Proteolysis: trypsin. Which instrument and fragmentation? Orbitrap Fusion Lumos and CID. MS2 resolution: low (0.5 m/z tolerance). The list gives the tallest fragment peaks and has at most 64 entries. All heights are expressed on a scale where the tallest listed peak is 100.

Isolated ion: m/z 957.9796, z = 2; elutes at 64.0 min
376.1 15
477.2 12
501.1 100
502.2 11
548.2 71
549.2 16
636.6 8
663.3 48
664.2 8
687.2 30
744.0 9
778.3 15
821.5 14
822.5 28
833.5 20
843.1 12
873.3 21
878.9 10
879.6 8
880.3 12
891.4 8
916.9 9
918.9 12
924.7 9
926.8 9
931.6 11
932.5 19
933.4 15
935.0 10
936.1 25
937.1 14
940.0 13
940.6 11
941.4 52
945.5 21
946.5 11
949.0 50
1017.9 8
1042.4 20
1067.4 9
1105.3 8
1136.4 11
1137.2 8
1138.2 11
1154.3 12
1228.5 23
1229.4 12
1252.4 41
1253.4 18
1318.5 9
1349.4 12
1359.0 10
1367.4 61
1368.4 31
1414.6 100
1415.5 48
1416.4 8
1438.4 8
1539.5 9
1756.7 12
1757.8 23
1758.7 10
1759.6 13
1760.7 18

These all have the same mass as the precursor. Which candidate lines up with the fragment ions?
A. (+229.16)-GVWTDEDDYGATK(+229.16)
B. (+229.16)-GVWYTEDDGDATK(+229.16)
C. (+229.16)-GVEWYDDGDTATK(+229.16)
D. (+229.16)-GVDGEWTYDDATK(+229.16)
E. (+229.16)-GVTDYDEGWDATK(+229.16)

The answer is D, (+229.16)-GVDGEWTYDDATK(+229.16). b and y ions that find a matching peak: 6 for A, 8 for B, 8 for C, 17 for D and 9 for E.

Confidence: 99%
Fragment assignments: [(376.1, "y1"), (477.2, "y2"), (501.1, "b3"), (502.2, "b3 M+1"), (548.2, "y3"), (549.2, "y3 M+1"), (663.3, "y4"), (664.2, "y4 M+1"), (687.2, "b5"), (778.3, "y5"), (873.3, "b6"), (941.4, "y6"), (949.0, "p-H2O++"), (1042.4, "y7"), (1228.5, "y8"), (1229.4, "y8 M+1"), (1252.4, "b9"), (1253.4, "b9 M+1"), (1349.4, "b10-H2O"), (1367.4, "b10"), (1368.4, "b10 M+1"), (1414.6, "y10"), (1415.5, "y10 M+1"), (1438.4, "b11"), (1539.5, "b12")]